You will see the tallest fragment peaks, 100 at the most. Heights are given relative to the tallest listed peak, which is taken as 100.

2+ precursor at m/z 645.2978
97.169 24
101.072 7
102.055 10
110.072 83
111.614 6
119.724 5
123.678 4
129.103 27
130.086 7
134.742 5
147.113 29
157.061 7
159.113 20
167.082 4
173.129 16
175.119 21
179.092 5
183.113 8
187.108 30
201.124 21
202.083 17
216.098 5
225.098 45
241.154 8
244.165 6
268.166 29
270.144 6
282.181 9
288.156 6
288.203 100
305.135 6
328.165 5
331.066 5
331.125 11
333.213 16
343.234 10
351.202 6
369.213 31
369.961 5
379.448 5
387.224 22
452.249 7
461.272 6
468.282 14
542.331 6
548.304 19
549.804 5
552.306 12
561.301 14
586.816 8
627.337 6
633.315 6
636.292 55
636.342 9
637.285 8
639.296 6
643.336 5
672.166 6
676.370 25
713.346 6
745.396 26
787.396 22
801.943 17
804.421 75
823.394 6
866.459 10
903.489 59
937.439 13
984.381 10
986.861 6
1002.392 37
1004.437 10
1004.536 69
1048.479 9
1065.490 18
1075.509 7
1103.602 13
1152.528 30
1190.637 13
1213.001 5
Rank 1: HSQNFDASDIR
ID confidence: very strong
Mods: none
Theoretical neutral mass: 1288.5796 Da
Precursor error: +1.1 ppm
Share of listed intensity explained: 33%
Cleavages seen: 7 of 10
Taxon: Drosophila melanogaster
Observed mass: 1288.581 Da
Marked peaks: {"y1": 175.119, "y2": 288.203, "y5": 561.301, "y7": 823.394, "y8": 937.439, "y9": 1065.490, "y10": 1152.528, "b2": 225.098, "b9": 1002.392, "y9-NH3": 1048.479, "b9-H2O": 984.381, "prec-H2O(2+)": 636.292, "imm(Q)": 101.072, "imm(H)": 110.072}
Likely co-fragmented peptide: VSVTVQQSQSVK, charge 2, m/z 645.36; its peaks: y1 147.113, b2 187.108, y3 333.213, b4 387.224, y4 461.272, y5 548.304, y7 804.421, y8 903.489, y9 1004.536, y10 1103.602, y11 1190.637

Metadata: Sample origin: Drosophila melanogaster. Sample conditions: strain: S2R+; material: cells; genotype: control knockdown (lacZ dsRNA). The enzyme used for digestion was trypsin. Spectra were recorded on Q Exactive Plus using HCD fragmentation.